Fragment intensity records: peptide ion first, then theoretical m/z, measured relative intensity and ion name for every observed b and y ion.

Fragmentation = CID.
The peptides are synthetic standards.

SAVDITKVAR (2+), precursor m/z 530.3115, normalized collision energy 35
peak 159.076 I=47 [b2]; peak 175.119 I=47 [y1]; peak 246.156 I=66 [y2]; peak 258.145 I=58 [b3]
peak 287.687 I=27 [y5^2]; peak 344.229 I=109 [y6^2]; peak 345.224 I=212 [y3]; peak 358.203 I=2 [b7^2]
peak 373.172 I=189 [b4]; peak 401.743 I=361 [y7^2]; peak 407.737 I=6 [b8^2]; peak 443.256 I=21 [b9^2]
peak 451.277 I=1000 [y8^2]; peak 473.319 I=251 [y4]; peak 486.795 I=189 [y9^2]; peak 574.367 I=707 [y5]
peak 587.304 I=41 [b6]; peak 687.451 I=299 [y6]; peak 715.398 I=12 [b7]; peak 802.478 I=529 [y7]
peak 814.467 I=44 [b8]; peak 885.504 I=36 [b9]; peak 901.547 I=126 [y8]; peak 972.584 I=2 [y9]

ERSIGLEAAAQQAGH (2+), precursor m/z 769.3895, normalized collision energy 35
peak 284.135 I=181 [y3]; peak 286.151 I=55 [b2]; peak 373.183 I=59 [b3]; peak 377.186 I=15 [y8^2]
peak 393.211 I=1 [b7^2]; peak 412.194 I=99 [y4]; peak 441.707 I=33 [y9^2]; peak 464.248 I=9 [b9^2]
peak 486.267 I=118 [b4]; peak 498.249 I=10 [y10^2]; peak 499.767 I=14 [b10^2]; peak 540.253 I=101 [y5]
peak 543.289 I=66 [b5]; peak 563.796 I=29 [b11^2]; peak 583.302 I=7 [y12^2]; peak 611.290 I=487 [y6]
peak 627.826 I=56 [b12^2]; peak 656.373 I=333 [b6]; peak 663.344 I=66 [b13^2]; peak 682.327 I=374 [y7]
peak 691.855 I=44 [b14^2]; peak 704.868 I=536 [y14^2]; peak 753.364 I=379 [y8]; peak 785.415 I=432 [b7]
peak 856.452 I=325 [b8]; peak 882.406 I=268 [y9]; peak 927.489 I=556 [b9]; peak 995.490 I=78 [y10]
peak 998.527 I=620 [b10]; peak 1052.512 I=313 [y11]; peak 1126.585 I=593 [b11]; peak 1165.596 I=61 [y12]
peak 1252.628 I=141 [y13]; peak 1254.644 I=543 [b12]; peak 1325.681 I=700 [b13]; peak 1382.702 I=1000 [b14]

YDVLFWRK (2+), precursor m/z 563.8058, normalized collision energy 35
peak 279.098 I=286 [b2]; peak 303.214 I=46 [y2]; peak 318.684 I=44 [y4^2]; peak 375.227 I=36 [y5^2]
peak 378.166 I=351 [b3]; peak 424.761 I=1000 [y6^2]; peak 482.274 I=163 [y7^2]; peak 489.293 I=361 [y3]
peak 491.250 I=84 [b4]; peak 636.362 I=810 [y4]; peak 638.318 I=54 [b5]; peak 749.446 I=567 [y5]
peak 824.398 I=13 [b6]; peak 848.514 I=162 [y6]; peak 963.541 I=34 [y7]; peak 980.499 I=83 [b7]

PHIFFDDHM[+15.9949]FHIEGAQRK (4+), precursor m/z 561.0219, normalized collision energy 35
peak 168.108 I=2 [y4^3]; peak 187.115 I=21 [y5^3]; peak 230.129 I=19 [y6^3]; peak 235.119 I=462 [b2]
peak 248.139 I=14 [b4^2]; peak 280.169 I=67 [y5^2]; peak 303.214 I=72 [y2]; peak 313.510 I=21 [y8^3]
peak 337.156 I=48 [b8^3]; peak 344.690 I=29 [y6^2]; peak 348.203 I=64 [b3]; peak 379.187 I=26 [b6^2]
peak 386.168 I=20 [b9^3]; peak 401.233 I=187 [y7^2]; peak 431.272 I=210 [y3]; peak 435.190 I=29 [b10^3]
peak 457.231 I=304 [y11^3]; peak 469.762 I=59 [y8^2]; peak 480.877 I=102 [b11^3]; peak 495.271 I=12 [b4]
peak 495.574 I=924 [y12^3]; peak 502.310 I=70 [y4]; peak 505.230 I=116 [b8^2]; peak 533.916 I=124 [y13^3]
peak 543.296 I=463 [y9^2]; peak 559.331 I=1 [y5]; peak 578.748 I=40 [b9^2]; peak 580.593 I=51 [b14^3]
peak 582.939 I=119 [y14^3]; peak 604.272 I=114 [b15^3]; peak 616.814 I=212 [y10^2]; peak 631.962 I=421 [y15^3]
peak 642.340 I=69 [b5]; peak 652.282 I=73 [b10^2]; peak 669.656 I=1000 [y16^3]; peak 685.343 I=118 [y11^2]
peak 688.374 I=237 [y6]; peak 715.343 I=61 [y17^3]; peak 720.811 I=292 [b11^2]; peak 757.367 I=302 [b6]
peak 777.353 I=59 [b12^2]; peak 800.370 I=89 [y13^2]; peak 801.458 I=45 [y7]; peak 841.875 I=47 [b13^2]
peak 870.385 I=27 [b14^2]; peak 872.394 I=102 [b7]; peak 873.904 I=93 [y14^2]; peak 938.517 I=57 [y8]
peak 947.439 I=58 [y15^2]; peak 969.933 I=2 [b16^2]; peak 1009.453 I=6 [b8]; peak 1072.510 I=4 [y17^2]
peak 1085.585 I=4 [y9]; peak 1232.620 I=2 [y10]; peak 1303.556 I=10 [b10]; peak 1440.615 I=4 [b11]

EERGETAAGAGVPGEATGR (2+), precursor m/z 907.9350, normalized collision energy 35
peak 259.092 I=1 [b2]; peak 333.188 I=4 [y3]; peak 404.225 I=116 [y4]; peak 415.194 I=28 [b3]
peak 422.220 I=1 [y9^2]; peak 451.204 I=2 [b9^2]; peak 472.215 I=20 [b4]; peak 486.249 I=1 [y11^2]
peak 515.233 I=6 [b11^2]; peak 521.767 I=3 [y12^2]; peak 533.268 I=9 [y5]; peak 557.286 I=2 [y13^2]
peak 564.768 I=2 [b12^2]; peak 590.289 I=13 [y6]; peak 601.258 I=89 [b5]; peak 607.810 I=2 [y14^2]
peak 613.294 I=2 [b13^2]; peak 641.805 I=3 [b14^2]; peak 672.331 I=3 [y15^2]; peak 687.342 I=310 [y7]
peak 700.842 I=3 [y16^2]; peak 702.305 I=15 [b6]; peak 706.326 I=1 [b15^2]; peak 773.342 I=25 [b7]
peak 778.892 I=407 [y17^2]; peak 786.410 I=34 [y8]; peak 792.368 I=4 [b17^2]; peak 820.879 I=2 [b18^2]
peak 843.414 I=1000 [y18^2]; peak 843.432 I=1000 [y9]; peak 844.380 I=126 [b8]; peak 901.401 I=16 [b9]
peak 914.469 I=23 [y10]; peak 971.490 I=133 [y11]; peak 972.438 I=79 [b10]; peak 1029.460 I=41 [b11]
peak 1042.528 I=91 [y12]; peak 1113.565 I=66 [y13]; peak 1128.528 I=273 [b12]; peak 1214.612 I=179 [y14]
peak 1225.581 I=3 [b13]; peak 1282.602 I=25 [b14]; peak 1343.655 I=16 [y15]; peak 1400.676 I=104 [y16]
peak 1411.645 I=135 [b15]; peak 1482.682 I=17 [b16]; peak 1556.778 I=2 [y17]; peak 1583.730 I=5 [b17]
peak 1640.751 I=30 [b18]